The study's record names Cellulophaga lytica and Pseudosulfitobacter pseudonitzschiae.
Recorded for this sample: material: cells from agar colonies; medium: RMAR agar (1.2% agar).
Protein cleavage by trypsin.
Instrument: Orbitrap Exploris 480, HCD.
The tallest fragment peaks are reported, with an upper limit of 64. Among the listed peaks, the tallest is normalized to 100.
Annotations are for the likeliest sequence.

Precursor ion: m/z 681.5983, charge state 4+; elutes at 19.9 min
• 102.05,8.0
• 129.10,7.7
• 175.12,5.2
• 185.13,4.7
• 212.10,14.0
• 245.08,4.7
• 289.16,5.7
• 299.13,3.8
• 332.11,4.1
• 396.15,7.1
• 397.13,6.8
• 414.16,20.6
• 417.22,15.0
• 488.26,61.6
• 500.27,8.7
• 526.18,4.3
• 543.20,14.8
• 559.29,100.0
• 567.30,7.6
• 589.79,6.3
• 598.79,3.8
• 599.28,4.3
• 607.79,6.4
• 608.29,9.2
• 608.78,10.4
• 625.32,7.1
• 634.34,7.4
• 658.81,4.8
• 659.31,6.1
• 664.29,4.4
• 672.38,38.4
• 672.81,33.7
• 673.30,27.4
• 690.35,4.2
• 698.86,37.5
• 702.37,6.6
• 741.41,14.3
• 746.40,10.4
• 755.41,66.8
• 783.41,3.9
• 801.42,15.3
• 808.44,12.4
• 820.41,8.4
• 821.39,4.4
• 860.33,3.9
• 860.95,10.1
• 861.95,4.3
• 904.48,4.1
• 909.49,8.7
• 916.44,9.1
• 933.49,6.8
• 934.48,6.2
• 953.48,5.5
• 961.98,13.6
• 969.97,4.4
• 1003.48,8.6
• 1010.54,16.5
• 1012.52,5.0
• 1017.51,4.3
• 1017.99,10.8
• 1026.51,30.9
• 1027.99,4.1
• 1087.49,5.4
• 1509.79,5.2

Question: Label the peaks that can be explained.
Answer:
175.12: y1
289.16: y2
417.22: y3
488.26: y4
559.29: y5
672.38: y6
801.42: y7
916.44: y8
1003.48: y9
607.79: y11^2
567.30: b5
808.44: b7
909.49: b8
1010.54: b9
634.34: b11^2
698.86: b12^2
1509.79: b13
755.41: b13^2
860.95: b15^2
904.48: b16^2
961.98: b17^2
1026.51: b18^2
783.41: y7-H2O
598.79: y11-H2O^2
599.28: y11-NH3^2
690.35: b12-NH3^2
746.40: b13-H2O^2
953.48: b17-NH3^2
1017.51: b18-H2O^2
1017.99: b18-NH3^2
185.13: LA internal
212.10: PN internal
245.08: DE internal
299.13: PNS internal
332.11: SDE internal
414.16: PNSD internal
500.27: KEEI internal
543.20: PNSDE internal
102.05: imm. E
608.29: y11^2+i

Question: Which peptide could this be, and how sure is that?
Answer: {"RPQANLQTTKEEIPNSDELAAQNR": "99%"}